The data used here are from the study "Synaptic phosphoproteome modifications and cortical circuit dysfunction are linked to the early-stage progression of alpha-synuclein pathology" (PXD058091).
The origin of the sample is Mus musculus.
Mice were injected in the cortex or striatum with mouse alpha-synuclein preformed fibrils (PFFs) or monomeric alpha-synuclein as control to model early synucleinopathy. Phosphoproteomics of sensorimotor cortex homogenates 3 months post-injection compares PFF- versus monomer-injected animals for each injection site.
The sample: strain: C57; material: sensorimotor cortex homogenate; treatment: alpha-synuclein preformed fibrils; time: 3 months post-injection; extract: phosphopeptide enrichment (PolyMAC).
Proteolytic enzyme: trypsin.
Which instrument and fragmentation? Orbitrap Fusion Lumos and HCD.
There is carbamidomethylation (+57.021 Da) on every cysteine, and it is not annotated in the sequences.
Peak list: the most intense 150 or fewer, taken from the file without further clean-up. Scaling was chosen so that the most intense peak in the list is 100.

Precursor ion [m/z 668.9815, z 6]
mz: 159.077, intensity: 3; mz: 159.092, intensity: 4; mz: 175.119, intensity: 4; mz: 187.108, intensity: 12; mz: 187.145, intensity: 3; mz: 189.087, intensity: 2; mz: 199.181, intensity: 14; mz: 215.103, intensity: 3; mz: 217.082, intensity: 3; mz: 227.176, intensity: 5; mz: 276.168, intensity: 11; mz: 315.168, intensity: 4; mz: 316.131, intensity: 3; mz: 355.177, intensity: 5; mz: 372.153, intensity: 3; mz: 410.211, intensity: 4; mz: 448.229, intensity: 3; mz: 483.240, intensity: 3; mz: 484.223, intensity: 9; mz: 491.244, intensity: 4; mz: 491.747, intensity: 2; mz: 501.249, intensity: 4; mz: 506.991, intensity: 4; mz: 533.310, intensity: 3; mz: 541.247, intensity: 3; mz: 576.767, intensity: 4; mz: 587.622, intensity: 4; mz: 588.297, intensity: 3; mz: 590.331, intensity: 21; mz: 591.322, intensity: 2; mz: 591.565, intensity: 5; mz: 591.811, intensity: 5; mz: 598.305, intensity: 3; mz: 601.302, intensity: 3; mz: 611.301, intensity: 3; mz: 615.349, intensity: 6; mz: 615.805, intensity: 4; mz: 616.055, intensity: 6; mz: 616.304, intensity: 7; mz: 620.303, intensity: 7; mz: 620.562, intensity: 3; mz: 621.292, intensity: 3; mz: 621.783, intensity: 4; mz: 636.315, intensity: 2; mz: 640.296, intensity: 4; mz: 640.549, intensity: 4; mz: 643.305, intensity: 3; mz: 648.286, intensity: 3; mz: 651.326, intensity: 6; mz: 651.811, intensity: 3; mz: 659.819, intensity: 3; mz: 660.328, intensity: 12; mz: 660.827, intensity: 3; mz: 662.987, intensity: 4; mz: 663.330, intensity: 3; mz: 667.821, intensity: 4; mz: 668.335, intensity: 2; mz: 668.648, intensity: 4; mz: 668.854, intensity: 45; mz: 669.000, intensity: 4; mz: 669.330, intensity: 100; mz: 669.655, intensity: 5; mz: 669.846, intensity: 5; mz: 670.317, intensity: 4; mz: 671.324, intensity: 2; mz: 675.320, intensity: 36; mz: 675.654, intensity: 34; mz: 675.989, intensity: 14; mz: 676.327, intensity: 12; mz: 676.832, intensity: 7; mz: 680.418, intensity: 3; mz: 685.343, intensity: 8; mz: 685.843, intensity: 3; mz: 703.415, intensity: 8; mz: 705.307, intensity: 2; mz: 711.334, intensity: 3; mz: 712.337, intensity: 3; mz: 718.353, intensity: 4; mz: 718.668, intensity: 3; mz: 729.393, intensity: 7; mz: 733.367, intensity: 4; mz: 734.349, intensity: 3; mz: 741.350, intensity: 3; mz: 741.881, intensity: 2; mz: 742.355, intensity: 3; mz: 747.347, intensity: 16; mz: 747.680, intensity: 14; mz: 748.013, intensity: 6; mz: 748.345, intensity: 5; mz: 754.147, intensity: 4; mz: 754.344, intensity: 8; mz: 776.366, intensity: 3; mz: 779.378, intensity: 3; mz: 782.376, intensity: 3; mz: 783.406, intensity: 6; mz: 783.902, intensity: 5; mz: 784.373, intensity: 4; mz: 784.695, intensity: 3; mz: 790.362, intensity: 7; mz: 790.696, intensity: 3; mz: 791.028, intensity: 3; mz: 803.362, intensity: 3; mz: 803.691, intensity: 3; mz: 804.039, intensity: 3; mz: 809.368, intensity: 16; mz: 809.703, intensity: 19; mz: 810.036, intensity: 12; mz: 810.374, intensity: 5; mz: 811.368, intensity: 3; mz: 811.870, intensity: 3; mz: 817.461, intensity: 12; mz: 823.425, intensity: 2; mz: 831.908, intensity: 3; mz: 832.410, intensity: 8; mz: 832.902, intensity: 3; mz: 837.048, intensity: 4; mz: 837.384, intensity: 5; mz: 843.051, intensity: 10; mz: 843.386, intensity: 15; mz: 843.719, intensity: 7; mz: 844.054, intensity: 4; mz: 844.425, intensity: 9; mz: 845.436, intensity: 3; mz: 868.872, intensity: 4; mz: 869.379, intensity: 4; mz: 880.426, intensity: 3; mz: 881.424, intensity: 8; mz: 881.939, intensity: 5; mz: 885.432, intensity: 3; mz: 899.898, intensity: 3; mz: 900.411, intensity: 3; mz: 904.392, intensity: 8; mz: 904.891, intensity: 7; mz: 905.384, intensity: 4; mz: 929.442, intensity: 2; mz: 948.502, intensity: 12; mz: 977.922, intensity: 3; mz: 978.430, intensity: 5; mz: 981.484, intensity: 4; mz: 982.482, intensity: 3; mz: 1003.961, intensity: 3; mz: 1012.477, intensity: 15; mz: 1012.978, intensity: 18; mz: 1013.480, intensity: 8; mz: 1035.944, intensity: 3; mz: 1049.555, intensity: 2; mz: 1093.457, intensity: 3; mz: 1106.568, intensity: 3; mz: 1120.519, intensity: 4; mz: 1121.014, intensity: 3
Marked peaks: 175.119 y1, 276.168 y2, 615.349 y5, 729.393 y6, 844.425 y7, 981.484 y8, 491.244 y8²⁺, 621.783 y10²⁺, 1012.477 y17²⁺, 675.320 y17³⁺, 1120.519 y19²⁺, 747.347 y19³⁺, 790.362 y20³⁺, 809.368 y21³⁺, 843.051 y22³⁺, 227.176 b2, 598.305 b11²⁺, 685.343 b13²⁺, 741.881 b14²⁺, 885.432 b17²⁺, 1003.961 y17-NH3²⁺, 948.502 b9-H2O, 733.367 b14-NH3²⁺, 783.406 b15-H2O²⁺, 199.181 a2, 491.747 y8²⁺ 13C, 675.654 y17³⁺ 13C, 675.989 y17³⁺ 13C2, 676.327 y17³⁺ 13C3, 685.843 b13²⁺ 13C, 747.680 y19³⁺ 13C, 748.013 y19³⁺ 13C2, 748.345 y19³⁺ 13C3, 783.902 b15-H2O²⁺ 13C, 790.696 y20³⁺ 13C, 791.028 y20³⁺ 13C2, 809.703 y21³⁺ 13C, 810.036 y21³⁺ 13C2, 810.374 y21³⁺ 13C3, 843.386 y22³⁺ 13C, 843.719 y22³⁺ 13C2, 844.054 y22³⁺ 13C3, 982.482 y8 13C, 1012.978 y17²⁺ 13C, 1013.480 y17²⁺ 13C2, 1121.014 y19²⁺ 13C
Possible peptides: {"IISAHGCKVDNSSLTGESEPQTRSPDCTHDNPLETR": "highly likely"}
Calculated monoisotopic mass: 4007.8338 Da
Explained intensity: 41%
Cleavages seen: 15 of 35
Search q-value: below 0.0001
Species: Mus musculus
Measured neutral mass: 4007.845 Da
Order not fixed by the main ion series: S3-N11, S18-E19, P20-D26, C27-T28, P32-E34